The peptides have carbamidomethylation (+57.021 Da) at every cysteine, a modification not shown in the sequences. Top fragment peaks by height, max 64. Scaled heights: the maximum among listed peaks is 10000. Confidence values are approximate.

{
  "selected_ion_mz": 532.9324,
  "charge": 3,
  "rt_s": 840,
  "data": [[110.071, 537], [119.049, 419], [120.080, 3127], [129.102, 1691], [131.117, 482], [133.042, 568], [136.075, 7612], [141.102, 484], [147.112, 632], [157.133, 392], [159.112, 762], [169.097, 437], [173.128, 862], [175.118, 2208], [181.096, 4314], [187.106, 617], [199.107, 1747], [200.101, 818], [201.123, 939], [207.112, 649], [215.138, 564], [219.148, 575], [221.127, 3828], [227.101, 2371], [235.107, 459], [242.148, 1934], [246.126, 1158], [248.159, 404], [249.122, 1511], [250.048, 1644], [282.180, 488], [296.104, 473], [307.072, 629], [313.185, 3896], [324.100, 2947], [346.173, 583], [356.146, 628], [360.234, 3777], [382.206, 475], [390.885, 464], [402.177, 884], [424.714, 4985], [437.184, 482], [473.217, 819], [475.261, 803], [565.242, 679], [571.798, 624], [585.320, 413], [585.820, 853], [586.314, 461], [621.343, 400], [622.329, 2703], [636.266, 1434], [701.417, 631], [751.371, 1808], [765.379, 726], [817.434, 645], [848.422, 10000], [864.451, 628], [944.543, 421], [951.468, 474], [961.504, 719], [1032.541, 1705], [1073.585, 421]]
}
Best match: YCIQALPEFDGKR 99%
Formula: C71H109N19O21S; Precursor mass error: -0.8 ppm; Share of listed intensity explained: 63%; Cleavages seen: 10 of 12
Peak annotations: 120.080 imm(F), 133.042 imm(C(cam)), 136.075 imm(Y), 175.118 y1, 199.107 int PE-CO, 200.101 int QA, 227.101 int PE, 242.148 int IQ, 282.180 int ALP, 296.104 a2, 313.185 int IQA, 324.100 b2, 360.234 y3, 402.177 int CIQ, 424.714 y7^2+, 437.184 b3, 473.217 int CIQA, 475.261 y4, 565.242 b4, 571.798 y10-H2O^2+, 622.329 y5, 751.371 y6, 848.422 y7, 961.504 y8, 1032.541 y9

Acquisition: Taxon: Homo sapiens. Precursors were fragmented using HCD.